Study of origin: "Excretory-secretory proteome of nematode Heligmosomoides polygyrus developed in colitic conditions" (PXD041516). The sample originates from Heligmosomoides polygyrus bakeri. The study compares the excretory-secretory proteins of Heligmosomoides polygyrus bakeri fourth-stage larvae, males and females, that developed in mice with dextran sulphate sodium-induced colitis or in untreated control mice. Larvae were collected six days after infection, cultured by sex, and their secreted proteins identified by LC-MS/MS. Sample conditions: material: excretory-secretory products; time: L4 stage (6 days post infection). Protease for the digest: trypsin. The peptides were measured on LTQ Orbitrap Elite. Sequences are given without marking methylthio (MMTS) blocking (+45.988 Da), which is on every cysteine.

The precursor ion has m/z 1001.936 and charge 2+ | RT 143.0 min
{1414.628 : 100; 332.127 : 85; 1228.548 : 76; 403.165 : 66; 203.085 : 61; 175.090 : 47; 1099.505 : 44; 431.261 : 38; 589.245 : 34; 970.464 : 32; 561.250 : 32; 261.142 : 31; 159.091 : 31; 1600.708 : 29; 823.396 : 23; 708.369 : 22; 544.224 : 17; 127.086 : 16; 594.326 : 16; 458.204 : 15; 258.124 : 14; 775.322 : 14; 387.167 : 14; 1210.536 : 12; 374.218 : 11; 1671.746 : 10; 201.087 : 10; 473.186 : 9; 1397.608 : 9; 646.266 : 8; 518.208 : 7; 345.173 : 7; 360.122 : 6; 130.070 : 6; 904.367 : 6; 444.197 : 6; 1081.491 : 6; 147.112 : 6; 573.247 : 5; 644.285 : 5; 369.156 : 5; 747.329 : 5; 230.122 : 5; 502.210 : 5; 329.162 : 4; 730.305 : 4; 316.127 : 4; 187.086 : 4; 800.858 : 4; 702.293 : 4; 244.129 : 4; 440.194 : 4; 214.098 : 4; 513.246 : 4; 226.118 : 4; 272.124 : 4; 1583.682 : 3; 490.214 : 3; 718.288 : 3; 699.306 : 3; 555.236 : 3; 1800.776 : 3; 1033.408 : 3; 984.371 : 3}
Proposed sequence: AMEAWWEEFDNYGLNK, probability 99%
Molecular formula: C92H123N21O28S; Calculated monoisotopic mass: 2001.8567 Da; Intensity explained: 82%; Cleavages seen: 12 of 15; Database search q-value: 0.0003; Source protein: Venom allergen/ancylostoma secreted protein-like 7 isoform 3 (G4XWX6); Position in protein: 128-143; Taxon: Heligmosomoides polygyrus; Residues whose order the peaks leave open: A1-M2, G13-N15
Ions assigned: y1 at 147.112; immonium W at 159.091; a2 at 175.090; int. EA at 201.087; b2 at 203.085; y2-17 at 244.129; int. AW at 258.124; int. WE at 316.127; b3 at 332.127; int. EAW-18 at 369.156; int. EAW at 387.167; b4 at 403.165; y4 at 431.261; int. WWE at 502.210; int. MEAW at 518.208; a5 at 561.250; int. EAWW at 573.247; b5 at 589.245; y5 at 594.326; y11-17^2 at 699.306; y6 at 708.369; a6 at 747.329; b6 at 775.322; y12^2 at 800.858; y7 at 823.396; b7 at 904.367; y8 at 970.464; b8 at 1033.408; y9-18 at 1081.491; y9 at 1099.505; y10-18 at 1210.536; y10 at 1228.548; y11-17 at 1397.608; y11 at 1414.628; y12-17 at 1583.682; y12 at 1600.708; y13 at 1671.746; y14 at 1800.776